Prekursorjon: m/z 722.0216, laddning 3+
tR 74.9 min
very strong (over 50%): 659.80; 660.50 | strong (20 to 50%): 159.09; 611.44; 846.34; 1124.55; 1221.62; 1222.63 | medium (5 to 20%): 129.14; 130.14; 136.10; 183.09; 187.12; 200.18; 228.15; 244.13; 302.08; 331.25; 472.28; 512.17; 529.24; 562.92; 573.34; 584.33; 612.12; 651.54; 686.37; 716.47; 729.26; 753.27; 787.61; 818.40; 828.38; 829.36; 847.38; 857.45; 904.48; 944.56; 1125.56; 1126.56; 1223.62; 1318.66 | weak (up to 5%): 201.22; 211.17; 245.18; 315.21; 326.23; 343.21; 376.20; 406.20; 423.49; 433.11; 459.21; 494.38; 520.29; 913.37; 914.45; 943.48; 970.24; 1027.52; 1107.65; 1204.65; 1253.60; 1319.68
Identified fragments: y2 +PK = 244.13, y3 +S = 331.25, y4 +Q = 459.21, y5 +N = 573.34, y6 +L = 686.37, y8 +NL = 913.37, y9 +N = 1027.52, y10 +P = 1124.55, y10^2 = 562.92, y11 +P = 1221.62, y11^2 = 611.44, y12 +P = 1318.66, y12^2 = 659.80, b2 +QV = 228.15, b3 +D = 343.21, b5 +EG = 529.24, b7 +MW = 846.34, b8 +P = 943.48, y1-18 = 129.14, y1-17 = 130.14, b2-17 = 211.17, b7-18 = 828.38, a2 = 200.18, a3 = 315.21, imm. W = 159.09, b7+i = 847.38, y10+i = 1125.56, y11+i = 1222.63, y12+i = 1319.68
Best match: QVDEGMWPPPNNLLNQSPK
Match probability: 99%
PTMs: none
Formula: C95H146N26O30S
Calculated mass: 2163.0419 Da
Error: +0.5 ppm
Backbone bonds with an ion: 13 of 18
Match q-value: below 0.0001
From protein: SRC kinase signaling inhibitor 1 (Srcin1, Q9QWI6)
Location: 895-913
Species: Mus musculus
Observed mass: 2163.043 Da
Residues whose order the peaks leave open: Q1-V2, E4-G5, M6-W7, N12-L13, P18-K19

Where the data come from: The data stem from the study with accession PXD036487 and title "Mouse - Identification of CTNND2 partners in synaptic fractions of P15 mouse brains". The specimen is from Mus musculus. The sample: strain: Swiss; material: brain synaptic membrane fraction; time: postnatal day 15. The protease used was trypsin. For these measurements the instrument was Orbitrap Fusion and fragmentation was done by HCD. Fragment m/z values are accurate only to about 0.5.